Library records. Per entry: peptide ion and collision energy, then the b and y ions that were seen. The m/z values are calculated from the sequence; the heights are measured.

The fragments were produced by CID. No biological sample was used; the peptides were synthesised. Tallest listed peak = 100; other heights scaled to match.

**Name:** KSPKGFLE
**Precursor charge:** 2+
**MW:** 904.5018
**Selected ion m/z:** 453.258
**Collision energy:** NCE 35
     Mass abundance assignment
 148.0604        12        y1
 216.1343        14        b2
 261.1445        12        y2
 313.1870         4        b3
 345.6947         4     y6^2+
 379.7316        25     b7^2+
 389.2107         3     y7^2+
 408.2129         1        y3
 441.2820        10        b4
 465.2344         2        y4
 498.3035         2        b5
 593.3293         8        y5
 645.3719         8        b6
 690.3821       100        y6
 758.4559        20        b7
 777.4141        88        y7

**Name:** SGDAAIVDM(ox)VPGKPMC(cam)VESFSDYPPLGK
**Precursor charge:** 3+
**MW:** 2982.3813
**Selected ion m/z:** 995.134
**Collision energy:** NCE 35
     Mass abundance assignment
 317.2183         1        y3
 331.1248         2        b4
 395.2107         5     y7^2+
 402.1619         7        b5
 414.2711         9        y4
 511.3239        39        y5
 512.2609        11     y9^2+
 515.2460        12        b6
 555.7769         3    y10^2+
 614.3144        12        b7
 620.2982         4    y11^2+
 629.3108         2    b13^2+
 674.3872        29        y6
 677.8372         7    b14^2+
 729.3414         7        b8
 743.3574        10    b15^2+
 749.8478         8    y13^2+
 789.4141        16        y7
 815.3680         5    y14^2+
 823.3727        13    b16^2+
 863.8944        30    y15^2+
 872.9070        12    b17^2+
 876.4462        43        y8
 927.9419        20    y16^2+
 937.4283        12    b18^2+
 956.4526        18    y17^2+
 975.4452        90       b10
 980.9443        20    b19^2+
1004.9790        16    y18^2+
1023.5146        19        y9
1054.4785        34    b20^2+
1072.4979        13       b11
1097.9945        11    b21^2+
1110.5466        30       y10
1128.0309        28    y20^2+
1129.5194        19       b12
1155.5079        32    b22^2+
1185.5443        70    y21^2+
1235.0786       100    y22^2+
1237.0397        61    b23^2+
1239.5892        32       y11
1257.6144        17       b13
1285.5660        11    b24^2+
1291.6206        36    y23^2+
1327.1392        17    y24^2+
1334.0924         9    b25^2+
1338.6576        15       y12
1354.6671         7       b14
1362.6577         6    y25^2+
1390.6344        34    b26^2+
1419.1451         7    b27^2+
1420.1711         6    y26^2+
1448.6819         4    y27^2+
1485.7076         2       b15
1498.6882        12       y13
1726.7815         6       y15
1744.8066         5       b17

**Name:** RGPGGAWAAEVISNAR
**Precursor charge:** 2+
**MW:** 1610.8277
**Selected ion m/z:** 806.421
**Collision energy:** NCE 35
     Mass abundance assignment
 360.1990         4        y3
 368.2041         4        b4
 377.1932         4     b8^2+
 412.7117         7     b9^2+
 425.2256         4        b5
 430.2352        11     y8^2+
 447.2310         7        y4
 477.2330        11    b10^2+
 496.2627         7        b6
 526.7672        15    b11^2+
 560.3151        11        y5
 583.3093         4    b12^2+
 626.8253         4    b13^2+
 659.3835        74        y6
 682.3420        19        b7
 683.8467         7    b14^2+
 699.8599         7    y14^2+
 719.3653        15    b15^2+
 728.3706         7    y15^2+
 753.3791        30        b8
 788.4261        63        y7
 824.4162        19        b9
 859.4632        22        y8
 930.5003        26        y9
 953.4588       100       b10
1052.5272        52       b11
1116.5796        22       y10
1165.6113        52       b12
1187.6167         7       y11
1244.6382         7       y12
1252.6433        15       b13
1301.6597         4       y13
1366.6863        11       b14
1398.7124        30       y14
1437.7234        22       b15
1455.7339        48       y15

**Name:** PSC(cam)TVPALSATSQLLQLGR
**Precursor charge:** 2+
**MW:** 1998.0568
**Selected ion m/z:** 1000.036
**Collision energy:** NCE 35
     Mass abundance assignment
 345.1227         2        b3
 446.1704         2        b4
 473.2831         4        y4
 545.2388         8        b5
 586.3671         2        y5
 699.4512         2        y6
 727.9199         1    y14^2+
 826.4128         4        b8
 827.5098         2        y7
 913.4448         2        b9
 914.5418         4        y8
 984.4819         1       b10
1015.5895         5        y9
1086.6266         6       y10
1173.6586        16       y11
1286.7427         5       y12
1357.7798         2       y13
1413.7042         1       b14
1454.8325       100       y14
1526.7883         1       b15
1553.9010         3       y15
1654.9486         3       y16
1767.9309         2       b17

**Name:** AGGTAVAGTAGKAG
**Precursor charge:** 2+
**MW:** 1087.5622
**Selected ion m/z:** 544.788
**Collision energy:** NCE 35
     Mass abundance assignment
 186.0873         2        b3
 275.1714         9        y3
 287.1350         6        b4
 332.1928        12        y4
 358.1721         6        b5
 401.7245         2    y10^2+
 403.2299        18        y5
 452.2484        12    y11^2+
 457.2405        35        b6
 471.7538        40    b12^2+
 480.7591         5    y12^2+
 504.2776        19        y6
 507.2724       100    b13^2+
 509.2698        21    y13^2+
 528.2776        42        b7
 561.2991        41        y7
 585.2991         8        b8
 632.3362        48        y8
 686.3468        12        b9
 731.4046        23        y9
 757.3839        11       b10
 802.4418        10       y10
 814.4053        13       b11
 903.4894         2       y11
 942.5003        29       b12
 960.5109         2       y12

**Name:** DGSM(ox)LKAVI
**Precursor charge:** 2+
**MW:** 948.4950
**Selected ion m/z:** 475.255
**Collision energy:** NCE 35
     Mass abundance assignment
 231.1703         4        y2
 260.0877         1        b3
 302.2074         1        y3
 360.1733         3     b7^2+
 389.2306         6     y7^2+
 407.1231         2        b4
 409.7075        51     b8^2+
 417.7413         4     y8^2+
 430.3024         6        y4
 520.2072         6        b5
 543.3865         4        y5
 648.3021         7        b6
 690.4219         5        y6
 719.3392        23        b7
 818.4077       100        b8

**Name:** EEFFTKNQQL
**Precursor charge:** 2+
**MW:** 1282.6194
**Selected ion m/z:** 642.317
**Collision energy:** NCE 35
     Mass abundance assignment
 259.0925        20        b2
 260.1605        19        y2
 388.2191        49        y3
 406.1609        20        b3
 439.7402        21     y7^2+
 502.2620        17        y4
 512.7404        31     b8^2+
 513.2744        36     y8^2+
 553.2293        14        b4
 576.7697       100     b9^2+
 630.3569        69        y5
 654.2770        11        b5
 731.4046        99        y6
 782.3719         7        b6
 878.4730        60        y7
 896.4149        10        b7
1024.4734        29        b8
1025.5415        47        y8

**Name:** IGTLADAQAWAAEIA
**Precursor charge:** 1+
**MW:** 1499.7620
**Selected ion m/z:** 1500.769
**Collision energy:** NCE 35
     Mass abundance assignment
 571.3086        18        b6
 642.3457        18        b7
 770.4043        29        b8
 841.4414        59        b9
 859.4308        18        y8
1027.5208        65       b10
1098.5579       100       b11
1116.5320         6       y11
1169.5950        53       b12
1298.6376        82       b13
1330.6637         6       y13
1411.7216        35       b14

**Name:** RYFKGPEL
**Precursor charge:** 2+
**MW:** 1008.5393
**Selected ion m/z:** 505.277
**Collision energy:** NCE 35
     Mass abundance assignment
 261.1445         4        y2
 320.1717         9        b2
 358.1973        20        y3
 375.2083        13     b6^2+
 415.2187        22        y4
 439.7296        73     b7^2+
 467.2401        36        b3
 543.3137         7        y5
 595.3351       100        b4
 652.3566        29        b5
 690.3821         7        y6
 749.4093         2        b6
 853.4454         7        y7

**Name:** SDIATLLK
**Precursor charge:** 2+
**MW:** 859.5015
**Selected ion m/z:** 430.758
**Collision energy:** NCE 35
     Mass abundance assignment
 147.1128         4        y1
 203.0663        35        b2
 260.1969         5        y2
 316.1503        24        b3
 329.7285        15     y6^2+
 373.2809         6        y3
 387.1874        10        b4
 474.3286        26        y4
 488.2351         3        b5
 545.3657        89        y5
 601.3192         3        b6
 658.4498       100        y6
 714.4033         8        b7
 773.4767         3        y7